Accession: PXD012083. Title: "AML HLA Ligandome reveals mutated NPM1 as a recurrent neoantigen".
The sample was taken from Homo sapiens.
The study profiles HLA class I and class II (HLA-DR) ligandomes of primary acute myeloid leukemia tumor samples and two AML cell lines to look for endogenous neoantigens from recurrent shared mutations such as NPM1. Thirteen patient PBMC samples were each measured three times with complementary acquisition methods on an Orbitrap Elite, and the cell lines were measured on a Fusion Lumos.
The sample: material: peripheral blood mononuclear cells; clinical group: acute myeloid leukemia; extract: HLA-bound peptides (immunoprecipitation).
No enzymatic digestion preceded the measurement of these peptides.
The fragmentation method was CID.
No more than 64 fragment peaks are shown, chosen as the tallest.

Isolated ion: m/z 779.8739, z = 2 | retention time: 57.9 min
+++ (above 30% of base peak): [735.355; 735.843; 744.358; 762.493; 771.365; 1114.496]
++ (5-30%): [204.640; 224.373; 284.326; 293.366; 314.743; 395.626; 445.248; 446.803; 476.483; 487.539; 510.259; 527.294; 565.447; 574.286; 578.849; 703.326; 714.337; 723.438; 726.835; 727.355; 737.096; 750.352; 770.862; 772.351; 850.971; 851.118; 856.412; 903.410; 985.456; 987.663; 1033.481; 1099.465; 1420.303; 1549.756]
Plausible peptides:
1. RQLEEAEEEAQRA | 0.99
Modifications: none; Molecular formula: C62H103N21O26; Precursor mass error: -3.2 ppm; Bonds covered: 6 of 12; Protein match: Myosin-9 (MYH9, P35579); Residues: 1877-1889; Precursor neutral mass: 1557.733 Da
Fragment annotation:
445.248,y4
574.286,y5
703.326,y6
903.410,y8
527.294,b4
856.412,b7
985.456,b8
1114.496,b9
735.355,b12++
510.259,b4-NH3
726.835,b12-NH3++
770.862,p-H2O++
771.365,p-NH3++